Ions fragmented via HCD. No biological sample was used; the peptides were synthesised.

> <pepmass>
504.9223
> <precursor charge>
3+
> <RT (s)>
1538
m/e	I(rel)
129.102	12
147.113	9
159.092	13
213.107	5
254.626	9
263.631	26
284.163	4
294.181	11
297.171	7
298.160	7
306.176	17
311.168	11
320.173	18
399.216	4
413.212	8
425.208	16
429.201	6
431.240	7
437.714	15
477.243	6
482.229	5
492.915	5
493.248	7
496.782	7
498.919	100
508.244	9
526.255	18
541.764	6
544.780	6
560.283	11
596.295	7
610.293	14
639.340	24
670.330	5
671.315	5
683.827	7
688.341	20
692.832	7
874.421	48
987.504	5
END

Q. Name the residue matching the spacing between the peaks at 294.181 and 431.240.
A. A difference of 137.059 is observed; it matches histidine (H), residue mass 137.059.

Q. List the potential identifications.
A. RMHTLWQEHFK
Confidence in the match: 99%

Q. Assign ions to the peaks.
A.
* 498.919 = parent-H2O+++
* 874.421 = y6
* 263.631 = b4++
* 639.340 = b5
* 688.341 = y5
* 526.255 = b4
* 320.173 = b5++
* 425.208 = b3
* 437.714 = y6++
* 610.293 = b9++
* 159.092 = imm. W
* 129.102 = y1-H2O
* 311.168 = b5-H2O++
* 560.283 = y4
* 294.181 = y2
* 508.244 = b4-H2O
* 147.113 = y1
* 254.626 = b4-H2O++
* 413.212 = b6++
* 683.827 = b10++
* 431.240 = y3
* 477.243 = b7++
* 429.201 = y6-NH3++
* 544.780 = y8++
* 541.764 = b8++
* 987.504 = y7
* 671.315 = y5-NH3
* 670.330 = y5-H2O
* 213.107 = b3++

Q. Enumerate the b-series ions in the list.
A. b3, b4, b5, b6, b7, b8, b9 and b10.

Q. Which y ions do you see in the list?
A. y1, y2, y3, y4, y5, y6, y7 and y8.

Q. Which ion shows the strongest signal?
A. The ion at m/z 498.919 is parent-H2O+++, corresponding to the whole peptide after loss of water.

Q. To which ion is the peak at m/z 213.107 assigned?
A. m/z 213.107, ion b3++, the first 3 residues (RMH), charge 2+.